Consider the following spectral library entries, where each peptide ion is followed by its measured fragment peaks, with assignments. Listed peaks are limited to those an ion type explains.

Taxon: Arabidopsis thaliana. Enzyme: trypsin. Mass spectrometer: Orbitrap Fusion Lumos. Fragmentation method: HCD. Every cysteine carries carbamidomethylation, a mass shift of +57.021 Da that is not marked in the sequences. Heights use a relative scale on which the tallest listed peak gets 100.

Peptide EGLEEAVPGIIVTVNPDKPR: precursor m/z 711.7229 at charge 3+
143.117 : 7 = internal-GL-CO
155.081 : 21 = internal-PG
169.060 : 11 = b2-H2O
171.113 : 7 = internal-GL
187.071 : 29 = b2
201.086 : 9 = internal-EA
215.138 : 5 = internal-LE-CO
241.081 : 11 = internal-EE-H2O
243.134 : 17 = internal-LE
254.150 : 18 = internal-VPG
259.092 : 15 = internal-EE
268.165 : 46 = internal-AVP
272.169 : 10 = y2
282.144 : 18 = b3-H2O
300.155 : 15 = b3
306.676 : 3 = y5^2+
312.119 : 13 = internal-EEA-H2O
330.130 : 22 = internal-EEA
367.236 : 5 = internal-VPGI
372.176 : 5 = internal-LEE
381.250 : 31 = internal-PGII
400.267 : 29 = y3
401.207 : 5 = a4
411.189 : 17 = b4-H2O
429.199 : 7 = b4
463.755 : 4 = y8^2+
480.319 : 18 = internal-PGIIV
513.294 : 4 = y9^2+
540.232 : 11 = b5-H2O
569.834 : 9 = y10^2+
581.363 : 4 = internal-PGIIVT
611.271 : 9 = b6-H2O
612.349 : 27 = y5
629.280 : 5 = b6
654.886 : 7 = y12^2+
694.414 : 4 = y13-H2O^2+
703.414 : 100 = y13^2+
726.392 : 31 = y6
728.355 : 5 = b7
752.949 : 13 = y14^2+
788.463 : 4 = y15^2+
825.459 : 26 = y7
852.984 : 4 = y16^2+
909.485 : 4 = y8-NH3
926.508 : 69 = y8
995.500 : 4 = b10
1025.578 : 71 = y9
1121.633 : 3 = y10-NH3
1138.661 : 46 = y10
1308.774 : 9 = y12
1405.821 : 46 = y13
Reliability: 0.99

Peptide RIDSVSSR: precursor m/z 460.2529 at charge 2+
112.087 : 27 = Imm-R-NH3
158.092 : 41 = y1-NH3
175.118 : 100 = y1
385.218 : 59 = b3
451.738 : 99 = precursor-NH3^2+
535.282 : 66 = y5
571.311 : 27 = b5
650.309 : 38 = y6
658.360 : 24 = b6
763.398 : 41 = y7
Reliability: 0.99